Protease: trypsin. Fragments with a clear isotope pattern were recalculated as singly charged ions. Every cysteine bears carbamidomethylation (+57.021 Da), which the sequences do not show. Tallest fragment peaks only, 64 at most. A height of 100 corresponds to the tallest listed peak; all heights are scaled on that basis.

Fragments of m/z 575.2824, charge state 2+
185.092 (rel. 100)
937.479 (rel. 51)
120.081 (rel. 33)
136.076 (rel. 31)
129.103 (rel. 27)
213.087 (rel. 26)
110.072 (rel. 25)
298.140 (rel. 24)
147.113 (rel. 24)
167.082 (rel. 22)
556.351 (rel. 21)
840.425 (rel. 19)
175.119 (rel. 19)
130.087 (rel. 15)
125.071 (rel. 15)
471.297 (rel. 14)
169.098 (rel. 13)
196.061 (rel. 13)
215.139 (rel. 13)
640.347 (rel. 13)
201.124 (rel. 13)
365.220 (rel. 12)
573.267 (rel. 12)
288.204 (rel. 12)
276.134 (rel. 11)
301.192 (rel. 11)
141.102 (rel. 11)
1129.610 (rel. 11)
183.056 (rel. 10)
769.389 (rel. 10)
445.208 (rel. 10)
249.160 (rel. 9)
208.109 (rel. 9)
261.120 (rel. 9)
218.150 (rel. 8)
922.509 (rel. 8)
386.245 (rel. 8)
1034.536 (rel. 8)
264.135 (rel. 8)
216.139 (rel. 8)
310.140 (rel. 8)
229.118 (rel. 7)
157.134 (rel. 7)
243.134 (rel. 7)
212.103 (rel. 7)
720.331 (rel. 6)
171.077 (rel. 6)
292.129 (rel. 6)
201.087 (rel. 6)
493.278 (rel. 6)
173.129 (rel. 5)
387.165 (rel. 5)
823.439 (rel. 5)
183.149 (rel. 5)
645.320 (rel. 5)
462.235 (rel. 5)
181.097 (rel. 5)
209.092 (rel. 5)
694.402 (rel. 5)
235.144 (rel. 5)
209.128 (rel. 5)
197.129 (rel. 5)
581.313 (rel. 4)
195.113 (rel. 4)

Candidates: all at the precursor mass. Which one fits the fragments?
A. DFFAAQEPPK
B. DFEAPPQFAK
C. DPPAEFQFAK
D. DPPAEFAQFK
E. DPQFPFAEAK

C fits best.

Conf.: 0.99
Ions assigned:
Imm-F	120.081
y(1)-H2O	129.103
y(1)-NH3	130.087
int. PA-CO	141.102
y(1)	147.113
int. PA	169.098
a(2)	185.092
int. PP	195.113
int. AE	201.087
y(2)-NH3	201.124
b(2)	213.087
y(2)	218.150
int. FQ	276.134
b(3)-H2O	292.129
int. PAE	298.140
b(3)	310.140
y(3)	365.220
int. PAEF	445.208
y(4)	493.278
int. PAEFQ	573.267
y(5)	640.347
y(6)	769.389
y(7)	840.425
y(8)	937.479
y(9)	1034.536